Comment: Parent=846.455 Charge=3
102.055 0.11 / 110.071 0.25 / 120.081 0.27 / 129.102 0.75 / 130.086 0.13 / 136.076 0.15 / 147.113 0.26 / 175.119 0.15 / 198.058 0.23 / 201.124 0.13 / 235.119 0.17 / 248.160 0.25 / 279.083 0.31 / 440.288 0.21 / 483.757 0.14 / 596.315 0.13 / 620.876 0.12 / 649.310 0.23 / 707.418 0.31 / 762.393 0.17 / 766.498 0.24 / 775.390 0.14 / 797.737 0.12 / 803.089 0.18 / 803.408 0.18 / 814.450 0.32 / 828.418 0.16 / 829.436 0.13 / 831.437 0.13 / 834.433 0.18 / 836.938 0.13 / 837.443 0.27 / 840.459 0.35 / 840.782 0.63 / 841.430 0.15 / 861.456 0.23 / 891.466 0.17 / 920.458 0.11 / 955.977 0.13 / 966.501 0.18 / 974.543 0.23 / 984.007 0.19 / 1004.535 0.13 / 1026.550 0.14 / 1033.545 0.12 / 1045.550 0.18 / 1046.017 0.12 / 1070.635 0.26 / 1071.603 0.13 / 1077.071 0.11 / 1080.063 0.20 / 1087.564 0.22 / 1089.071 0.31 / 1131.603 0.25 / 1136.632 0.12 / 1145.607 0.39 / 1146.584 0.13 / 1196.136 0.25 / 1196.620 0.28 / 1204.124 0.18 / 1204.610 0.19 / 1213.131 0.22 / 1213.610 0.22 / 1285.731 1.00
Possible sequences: {"RPLNDLQEMAEGLPIRNAASLTK": 0.90}
Modified residues: none | Elemental formula: C108H185N33O35S | Calculated mass: 2536.3432 Da | Matched intensity: 36% | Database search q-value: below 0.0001 | Protein: Transcription termination factor Rho (rho, B2UR37) | Organism: Akkermansia muciniphila | Order not shown by the fragments: R1-D5, L6-E8, M9-E11, G12-L13, P14-A19
Annotation:
- 102.055: E immonium
- 129.102: y1-H2O
- 130.086: y1-NH3
- 147.113: y1
- 175.119: b3-H2O++
- 248.160: y2
- 483.757: b8++
- 596.315: b5
- 620.876: y12++
- 649.310: b11++
- 840.459: p-H2O+++
- 840.782: p-NH3+++
- 966.501: b8
- 1045.550: b19++
- 1070.635: y10
- 1077.071: y20-H2O++
- 1080.063: b20-H2O++
- 1089.071: b20++
- 1145.607: b21++
- 1196.136: b22++

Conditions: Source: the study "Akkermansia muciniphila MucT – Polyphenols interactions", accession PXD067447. Sample origin: Akkermansia muciniphila ATCC BAA-835. Conditions of this sample: strain: MucT (ATCC BAA-835); material: cells; medium: basal medium; treatment: vehicle control; time: 21 h. Proteins were digested with trypsin. Acquisition details: instrument Orbitrap Exploris 480, fragmentation HCD.